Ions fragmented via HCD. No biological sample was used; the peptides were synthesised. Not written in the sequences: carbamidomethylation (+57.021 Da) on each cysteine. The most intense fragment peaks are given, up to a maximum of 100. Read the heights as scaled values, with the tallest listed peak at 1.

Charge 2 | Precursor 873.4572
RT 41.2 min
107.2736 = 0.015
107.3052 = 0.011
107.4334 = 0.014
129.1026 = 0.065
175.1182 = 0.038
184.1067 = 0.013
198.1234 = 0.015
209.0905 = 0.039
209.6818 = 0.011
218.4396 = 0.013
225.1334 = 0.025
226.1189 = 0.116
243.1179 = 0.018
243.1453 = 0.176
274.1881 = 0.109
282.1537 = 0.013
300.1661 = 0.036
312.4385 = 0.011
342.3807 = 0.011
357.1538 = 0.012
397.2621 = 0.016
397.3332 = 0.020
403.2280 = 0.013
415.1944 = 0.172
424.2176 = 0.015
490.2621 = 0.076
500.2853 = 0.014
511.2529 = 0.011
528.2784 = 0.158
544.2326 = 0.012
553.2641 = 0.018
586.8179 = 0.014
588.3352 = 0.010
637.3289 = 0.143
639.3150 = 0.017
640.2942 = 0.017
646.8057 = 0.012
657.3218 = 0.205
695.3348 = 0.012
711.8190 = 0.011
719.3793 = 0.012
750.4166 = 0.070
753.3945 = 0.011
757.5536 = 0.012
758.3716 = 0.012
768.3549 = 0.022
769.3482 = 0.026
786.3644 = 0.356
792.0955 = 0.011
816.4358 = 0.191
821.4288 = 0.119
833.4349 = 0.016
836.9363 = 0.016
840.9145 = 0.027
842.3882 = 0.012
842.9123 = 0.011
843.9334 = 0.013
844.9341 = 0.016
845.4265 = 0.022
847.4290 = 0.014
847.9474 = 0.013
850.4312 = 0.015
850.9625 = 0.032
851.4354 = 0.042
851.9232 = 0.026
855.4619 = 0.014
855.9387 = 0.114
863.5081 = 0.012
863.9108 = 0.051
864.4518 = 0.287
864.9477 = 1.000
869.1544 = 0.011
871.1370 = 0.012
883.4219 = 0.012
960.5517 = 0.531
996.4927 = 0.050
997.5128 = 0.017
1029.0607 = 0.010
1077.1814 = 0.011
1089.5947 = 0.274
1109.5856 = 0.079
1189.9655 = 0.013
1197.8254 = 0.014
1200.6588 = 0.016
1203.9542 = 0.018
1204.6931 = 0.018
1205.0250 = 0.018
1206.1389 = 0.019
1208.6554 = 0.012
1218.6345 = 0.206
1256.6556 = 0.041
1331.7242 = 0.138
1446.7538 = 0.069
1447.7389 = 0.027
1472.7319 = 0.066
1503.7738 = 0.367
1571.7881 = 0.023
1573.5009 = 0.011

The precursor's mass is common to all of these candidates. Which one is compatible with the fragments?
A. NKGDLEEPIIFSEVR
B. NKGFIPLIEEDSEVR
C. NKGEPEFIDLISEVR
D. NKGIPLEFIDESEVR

Answer: A (NKGDLEEPIIFSEVR). Number of matched b and y ions: 26 for A, 12 for B, 12 for C and 14 for D.

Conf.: very high, 99%
Fragment matches: 864.9477: prec-NH3 2+; 960.5517: y8; 1503.7738: y13; 786.3644: b7; 864.4518: prec-H2O 2+; 1089.5947: y9; 1218.6345: y10; 657.3218: b6; 816.4358: y14 2+; 243.1453: b2; 415.1944: b4; 528.2784: b5; 637.3289: y5; 1331.7242: y11; 226.1189: b2-NH3; 274.1881: y2; 1109.5856: b10; 490.2621: y4; 750.4166: y6; 1446.7538: y12; 1472.7319: b13; 996.4927: b9; 1256.6556: b11; 175.1182: y1; 300.1661: b3; 225.1334: b2-H2O; 1571.7881: b14; 768.3549: b7-H2O; 639.3150: b6-H2O; 640.2942: b6-NH3; 500.2853: a5; 282.1537: b3-H2O; 403.2280: y3; 883.4219: b8; 758.3716: a7; 863.5081: y7; 511.2529: b5-NH3